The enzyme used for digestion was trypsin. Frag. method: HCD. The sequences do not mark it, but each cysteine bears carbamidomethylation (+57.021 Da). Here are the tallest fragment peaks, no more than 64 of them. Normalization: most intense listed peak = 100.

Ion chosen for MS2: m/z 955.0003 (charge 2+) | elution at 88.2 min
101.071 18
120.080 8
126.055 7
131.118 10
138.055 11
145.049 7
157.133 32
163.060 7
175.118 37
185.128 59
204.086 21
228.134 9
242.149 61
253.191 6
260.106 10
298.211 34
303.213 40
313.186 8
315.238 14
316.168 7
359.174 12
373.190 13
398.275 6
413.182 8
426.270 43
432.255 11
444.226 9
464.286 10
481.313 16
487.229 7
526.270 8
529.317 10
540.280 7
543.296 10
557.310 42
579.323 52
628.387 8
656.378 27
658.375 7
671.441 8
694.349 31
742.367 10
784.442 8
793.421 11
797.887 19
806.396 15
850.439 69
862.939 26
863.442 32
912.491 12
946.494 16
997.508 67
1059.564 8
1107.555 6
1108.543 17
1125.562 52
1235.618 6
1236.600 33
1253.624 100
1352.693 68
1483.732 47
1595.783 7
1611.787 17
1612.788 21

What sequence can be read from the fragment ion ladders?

The neutral mass calculated from the precursor m/z 955.0003 and charge 2+ is 1907.986 Da.

y fragments, read from the C-terminus, starting with one water and one proton (19.018):
y1 175.118: +156.100 = R
y2 303.213: +128.095 = K
y3 432.255: +129.042 = E
y4 579.323: +147.068 = F
y5 694.349: +115.026 = D
y6 793.421: +99.072 = V
y7 850.439: +57.018 = G
y8 997.508: +147.069 = F
y9 1125.562: +128.054 = Q
y10 1253.624: +128.062 = Q
y11 1352.693: +99.069 = V
y12 1483.732: +131.039 = M
y13 1611.787: +128.055 = Q
Last y ion to whole peptide (MH+): 297.21 = residues left unassigned

Series: b; read from: N-terminus; start: a proton (1.007):
b2 185.128: +184.121 = a mass that would fit A + L/I
b3 298.211: +113.083 = L/I
b4 426.270: +128.059 = Q
b5 557.310: +131.040 = M
b6 656.378: +99.068 = V
b7 784.442: +128.064 = Q
b8 912.491: +128.049 = Q
b9 1059.564: +147.073 = F

So far the sequence reads {184.121}LQMVQQFGVDFEKR, with masses in place of the unread parts. Mass does not tell L from I, so L stands for either.

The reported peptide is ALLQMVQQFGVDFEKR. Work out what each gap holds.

The gap of 184.121 is AL, calculated 184.121.
Its calculated mass is 1907.993 Da, and the precursor gives 1907.986.

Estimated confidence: 99%
Marked peaks:
101.071,imm(Q)
120.080,imm(F)
157.133,a2
175.118,y1
185.128,b2
228.134,internal VQ
242.149,internal LQ
260.106,internal QM
298.211,b3
303.213,y2
359.174,internal QMV
373.190,internal LQM
398.275,a4
426.270,b4
432.255,y3
487.229,internal QMVQ
529.317,a5
540.280,b5-NH3
557.310,b5
579.323,y4
628.387,a6
656.378,b6
694.349,y5
742.367,y12 2+
784.442,b7
793.421,y6
797.887,y13-NH3 2+
806.396,y13 2+
850.439,y7
862.939,y14 2+
863.442,y14 2+ isotope
912.491,b8
946.494,prec-NH3 2+
997.508,y8
1059.564,b9
1107.555,y9-H2O
1108.543,y9-NH3
1125.562,y9
1235.618,y10-H2O
1236.600,y10-NH3
1253.624,y10
1352.693,y11
1483.732,y12
1611.787,y13
1612.788,y13 isotope